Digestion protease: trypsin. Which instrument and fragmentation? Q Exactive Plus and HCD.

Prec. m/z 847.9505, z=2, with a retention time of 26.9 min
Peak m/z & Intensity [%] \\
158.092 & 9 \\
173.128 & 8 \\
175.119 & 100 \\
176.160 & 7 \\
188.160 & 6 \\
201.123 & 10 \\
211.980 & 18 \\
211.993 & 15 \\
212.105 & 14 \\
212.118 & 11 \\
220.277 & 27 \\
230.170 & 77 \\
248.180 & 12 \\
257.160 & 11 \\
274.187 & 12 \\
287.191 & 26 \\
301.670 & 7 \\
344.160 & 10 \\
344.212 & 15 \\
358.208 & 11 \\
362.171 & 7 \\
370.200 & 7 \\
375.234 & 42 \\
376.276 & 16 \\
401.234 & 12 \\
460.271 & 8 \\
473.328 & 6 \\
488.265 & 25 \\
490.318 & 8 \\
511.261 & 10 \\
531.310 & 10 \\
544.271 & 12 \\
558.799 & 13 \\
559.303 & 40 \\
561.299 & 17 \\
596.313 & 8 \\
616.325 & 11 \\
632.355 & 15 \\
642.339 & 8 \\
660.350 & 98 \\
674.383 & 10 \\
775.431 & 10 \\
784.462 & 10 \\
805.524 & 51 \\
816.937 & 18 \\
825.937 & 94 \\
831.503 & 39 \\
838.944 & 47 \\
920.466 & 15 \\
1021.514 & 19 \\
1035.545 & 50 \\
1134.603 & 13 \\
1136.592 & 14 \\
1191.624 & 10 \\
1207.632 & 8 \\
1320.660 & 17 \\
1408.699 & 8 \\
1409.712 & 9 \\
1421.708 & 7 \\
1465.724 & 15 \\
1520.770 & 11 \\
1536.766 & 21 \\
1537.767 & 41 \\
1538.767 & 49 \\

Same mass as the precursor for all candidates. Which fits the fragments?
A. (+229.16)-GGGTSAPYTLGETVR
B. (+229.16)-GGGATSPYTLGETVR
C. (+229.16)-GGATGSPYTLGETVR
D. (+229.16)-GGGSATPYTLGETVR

Which one? D, (+229.16)-GGGSATPYTLGETVR.

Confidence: very strong
Marked peaks: 158.092 is y1-NH3, 173.128 is internal TV-CO, 175.119 is y1, 201.123 is internal TV, 230.170 is intact tag, 257.160 is y2-NH3, 274.187 is y2, 287.191 is b1, 344.160 is internal TPY-H2O, 344.212 is b2, 358.208 is y3-NH3, 362.171 is internal TPY, 375.234 is y3, 401.234 is b3, 460.271 is a4, 488.265 is b4, 531.310 is a5, 544.271 is y5-NH3, 559.303 is b5, 561.299 is y5, 632.355 is a6, 642.339 is b6-H2O, 660.350 is b6, 674.383 is y6, 775.431 is y7, 838.944 is precursor-H2O^2, 920.466 is b8, 1021.514 is b9, 1035.545 is y9, 1134.603 is b10, 1136.592 is y10, 1191.624 is b11, 1207.632 is y11, 1320.660 is b12, 1408.699 is y14, 1409.712 is y14 isotope, 1421.708 is b13, 1520.770 is b14